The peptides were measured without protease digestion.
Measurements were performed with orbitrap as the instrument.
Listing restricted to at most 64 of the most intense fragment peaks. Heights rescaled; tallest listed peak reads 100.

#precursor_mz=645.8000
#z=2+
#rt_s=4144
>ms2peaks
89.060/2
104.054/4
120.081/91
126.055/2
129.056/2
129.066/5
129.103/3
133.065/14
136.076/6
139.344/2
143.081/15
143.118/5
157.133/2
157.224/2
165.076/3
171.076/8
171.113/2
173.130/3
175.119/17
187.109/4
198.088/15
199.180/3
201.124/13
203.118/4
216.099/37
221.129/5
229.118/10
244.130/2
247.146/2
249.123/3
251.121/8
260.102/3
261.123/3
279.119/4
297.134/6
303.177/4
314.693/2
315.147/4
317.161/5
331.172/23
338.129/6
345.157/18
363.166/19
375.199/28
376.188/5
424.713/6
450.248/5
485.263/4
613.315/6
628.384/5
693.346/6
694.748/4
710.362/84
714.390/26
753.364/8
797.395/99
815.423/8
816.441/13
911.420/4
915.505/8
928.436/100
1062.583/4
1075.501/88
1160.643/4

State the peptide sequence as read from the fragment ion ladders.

The precursor appears at m/z 645.8000 with charge 2+; its neutral mass is 1289.585 Da.

y ions in order from the C-terminus, measured from water plus a proton (19.018):
y1 175.119: +156.101 = R
y2 303.177: +128.058 = Q
y3 450.248: +147.071 = F
y4 613.315: +163.067 = Y
y5 710.362: +97.047 = P
y6 797.395: +87.033 = S
y7 928.436: +131.041 = M
y8 1075.501: +147.065 = F
Intact peptide (MH+) less the final y ion: 215.09 = a gap consistent with N + T, or Q + S

With a proton (1.007) as the starting point, the b ladder from the N-terminus reads:
b2 216.099: +215.092 = a gap consistent with N + T, or Q + S
b3 363.166: +147.067 = F

These singly charged ions give only part of the sequence: (215.092 Da)FMSPYFQR.

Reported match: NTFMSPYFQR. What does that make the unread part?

215.092 = NT (calculated 215.091)
Calculated mass 1289.586 Da; observed 1289.585 Da.

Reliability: 0.99
Assigned peaks:
imm. M	104.054
imm. F	120.081
imm. Y	136.076
y1	175.119
b2-18	198.088
b2	216.099
TF-28 internal	221.129
TF internal	249.123
FM-28 internal	251.121
PY internal	261.123
FM internal	279.119
y2	303.177
b3-18	345.157
b3	363.166
y3	450.248
y4	613.315
y5-17	693.346
y5	710.362
y6	797.395
y7-17	911.420
y7	928.436
y8	1075.501